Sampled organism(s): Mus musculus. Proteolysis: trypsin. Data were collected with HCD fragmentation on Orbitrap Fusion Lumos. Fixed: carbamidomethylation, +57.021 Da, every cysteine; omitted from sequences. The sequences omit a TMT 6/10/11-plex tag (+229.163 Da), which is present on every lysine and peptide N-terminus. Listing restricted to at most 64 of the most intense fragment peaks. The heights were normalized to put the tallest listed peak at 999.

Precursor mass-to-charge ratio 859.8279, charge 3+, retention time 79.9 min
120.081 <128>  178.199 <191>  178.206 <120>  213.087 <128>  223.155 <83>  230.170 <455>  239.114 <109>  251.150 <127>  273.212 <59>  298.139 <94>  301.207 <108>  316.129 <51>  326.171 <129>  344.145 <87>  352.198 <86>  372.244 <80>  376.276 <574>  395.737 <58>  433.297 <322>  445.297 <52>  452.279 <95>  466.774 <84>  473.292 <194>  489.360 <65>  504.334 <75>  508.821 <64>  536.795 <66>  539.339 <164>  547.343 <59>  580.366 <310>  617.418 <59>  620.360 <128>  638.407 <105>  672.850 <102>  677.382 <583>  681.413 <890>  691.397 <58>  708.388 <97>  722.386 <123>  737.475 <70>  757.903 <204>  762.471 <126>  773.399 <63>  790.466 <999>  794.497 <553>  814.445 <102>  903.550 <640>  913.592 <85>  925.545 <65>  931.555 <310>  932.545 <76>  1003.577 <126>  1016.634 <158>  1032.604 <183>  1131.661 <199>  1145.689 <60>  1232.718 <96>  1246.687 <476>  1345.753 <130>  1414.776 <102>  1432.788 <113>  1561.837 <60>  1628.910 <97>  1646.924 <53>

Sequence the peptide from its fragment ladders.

At charge 3+, a precursor m/z of 859.8279 gives a neutral mass of 2576.462 Da.

For the y series, read from the C-terminus and start from water plus a proton (19.018):
y1 376.276: +357.258 = K(+229.16)
y2 433.297: +57.021 = G
y3 580.366: +147.069 = F
y4 681.413: +101.047 = T
y5 794.497: +113.084 = L/I
y6 931.555: +137.058 = H
y7 1032.604: +101.049 = T
y8 1145.689: +113.085 = L/I
y9 1232.718: +87.029 = S
y? 1561.837: +329.119 = a gap that this step does not resolve
Spacing between the final y ion and MH+: 1015.63 = a gap that this step does not resolve

b ladder (N-terminus first), start = proton (1.007):
b1 301.207: +300.200 = A with the terminal +229.16
b2 372.244: +71.037 = A
b3 473.292: +101.048 = T
b4 620.360: +147.068 = F
b5 677.382: +57.022 = G
b6 790.466: +113.084 = L/I
b7 903.550: +113.084 = L/I
b8 1016.634: +113.084 = L/I
b9 1131.661: +115.027 = D
b10 1246.687: +115.026 = D
b11 1345.753: +99.066 = V
b12 1432.788: +87.035 = S
b14 1646.924: +214.136 = perhaps L/I + T (order unknown)

This spectrum was matched to AATFGLILDDVSLTHLTFGK, which has a computed mass of 2576.462 Da. Telling L from I takes more than these masses.

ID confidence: firm, 99%
Annotated peaks:
376.276,y1+
433.297,y2+
580.366,y3+
681.413,y4+
794.497,y5+
931.555,y6+
1032.604,y7+
1145.689,y8+
1232.718,y9+
1561.837,y12+
301.207,b1+
372.244,b2+
473.292,b3+
620.360,b4+
677.382,b5+
790.466,b6+
903.550,b7+
1016.634,b8+
1131.661,b9+
1246.687,b10+
1345.753,b11+
1432.788,b12+
1646.924,b14+
1414.776,b12-H2O+
1628.910,b14-H2O+
273.212,a1+
445.297,a3+
762.471,a6+
223.155,internal-HL-CO
239.114,internal-TH
251.150,internal-HL
344.145,internal-LDD
352.198,internal-LTH
120.081,Imm-F
230.170,tag ion